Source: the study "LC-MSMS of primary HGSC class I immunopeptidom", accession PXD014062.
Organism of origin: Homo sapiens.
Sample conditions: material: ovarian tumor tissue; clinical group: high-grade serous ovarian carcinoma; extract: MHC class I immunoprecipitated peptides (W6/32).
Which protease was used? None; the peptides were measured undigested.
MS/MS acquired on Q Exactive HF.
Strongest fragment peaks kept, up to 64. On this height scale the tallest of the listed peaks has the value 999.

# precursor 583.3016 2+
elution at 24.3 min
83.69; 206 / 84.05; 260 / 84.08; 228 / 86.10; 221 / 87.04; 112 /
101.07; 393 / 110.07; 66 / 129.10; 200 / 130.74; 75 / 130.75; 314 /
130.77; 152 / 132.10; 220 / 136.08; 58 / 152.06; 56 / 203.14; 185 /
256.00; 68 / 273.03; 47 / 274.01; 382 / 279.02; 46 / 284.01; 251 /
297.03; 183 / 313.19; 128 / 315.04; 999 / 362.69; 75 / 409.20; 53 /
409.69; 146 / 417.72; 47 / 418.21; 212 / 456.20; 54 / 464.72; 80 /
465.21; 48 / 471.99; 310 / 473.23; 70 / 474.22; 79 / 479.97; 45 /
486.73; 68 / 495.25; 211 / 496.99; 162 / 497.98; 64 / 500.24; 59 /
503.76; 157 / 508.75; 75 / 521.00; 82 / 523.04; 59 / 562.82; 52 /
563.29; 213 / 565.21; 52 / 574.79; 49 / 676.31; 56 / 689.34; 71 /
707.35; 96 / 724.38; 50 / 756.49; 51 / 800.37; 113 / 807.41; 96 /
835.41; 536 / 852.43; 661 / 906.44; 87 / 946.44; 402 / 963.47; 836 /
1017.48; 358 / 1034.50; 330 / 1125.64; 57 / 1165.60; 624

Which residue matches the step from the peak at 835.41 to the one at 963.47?
A residue mass of 128.06, that of glutamine (Q), matches the observed gap of 128.06.

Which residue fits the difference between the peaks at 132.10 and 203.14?
A residue mass of 71.04, that of alanine (A), matches the observed gap of 71.04.

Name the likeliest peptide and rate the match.
KRYDGSQQAL
Certainty: confident

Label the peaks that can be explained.
  84.05 immonium Q-NH3
  84.08 immonium K-NH3
  86.10 immonium L/I
  101.07 immonium Q
  132.10 y1
  136.08 immonium Y
  203.14 y2
  313.19 y3-H2O
  409.20 b7-H2O(2+)
  409.69 b7-NH3(2+)
  418.21 b7(2+)
  473.23 b8-H2O(2+)
  508.75 b9-H2O(2+)
  563.29 b4
  574.79 precursor-NH3(2+)
  689.34 b6-H2O
  707.35 b6
  807.41 a7
  835.41 b7
  946.44 b8-NH3
  963.47 b8
  1017.48 b9-NH3
  1034.50 b9
  1165.60 precursor

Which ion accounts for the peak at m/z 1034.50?
The ion b9 gives the peak at m/z 1034.50; it corresponds to the first 9 residues (KRYDGSQQA), charge 1+.

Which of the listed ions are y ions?
y1 and y2.

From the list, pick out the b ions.
b4, b6, b7, b8 and b9.